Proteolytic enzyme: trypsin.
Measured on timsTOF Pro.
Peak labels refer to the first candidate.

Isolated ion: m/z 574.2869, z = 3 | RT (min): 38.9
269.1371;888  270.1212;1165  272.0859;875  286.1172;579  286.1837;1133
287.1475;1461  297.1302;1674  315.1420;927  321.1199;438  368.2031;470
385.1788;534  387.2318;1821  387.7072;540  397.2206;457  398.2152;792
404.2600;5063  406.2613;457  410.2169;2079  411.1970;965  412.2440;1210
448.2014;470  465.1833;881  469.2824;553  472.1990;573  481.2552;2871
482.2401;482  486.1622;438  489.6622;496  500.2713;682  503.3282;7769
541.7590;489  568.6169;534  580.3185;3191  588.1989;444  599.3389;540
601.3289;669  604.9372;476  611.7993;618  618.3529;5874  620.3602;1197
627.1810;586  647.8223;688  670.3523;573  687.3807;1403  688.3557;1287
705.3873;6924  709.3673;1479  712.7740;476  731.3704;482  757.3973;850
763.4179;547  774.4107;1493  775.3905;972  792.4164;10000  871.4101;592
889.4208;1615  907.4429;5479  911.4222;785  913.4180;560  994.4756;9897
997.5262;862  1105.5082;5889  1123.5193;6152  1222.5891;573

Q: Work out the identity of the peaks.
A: 404.2600 = y3, 503.3282 = y4, 618.3529 = y5, 705.3873 = y6, 792.4164 = y7, 907.4429 = y8, 994.4756 = y9, 1123.5193 = y10, 1222.5891 = y11, 611.7993 = y11^2+, 315.1420 = b2, 286.1837 = y2-NH3, 387.2318 = y3-NH3, 601.3289 = y5-NH3, 687.3807 = y6-H2O, 688.3557 = y6-NH3, 774.4107 = y7-H2O, 775.3905 = y7-NH3, 387.7072 = y7-H2O^2+, 1105.5082 = y10-H2O, 297.1302 = b2-H2O, 410.2169 = b3-H2O, 411.1970 = b3-NH3, 481.2552 = b4-H2O, 482.2401 = b4-NH3, 580.3185 = b5-H2O, 709.3673 = b6-H2O, 911.4222 = b8-H2O, 287.1475 = a2, 568.6169 = p-NH3^3+

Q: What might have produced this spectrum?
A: QWIAVESDSSDVTKR (0.99)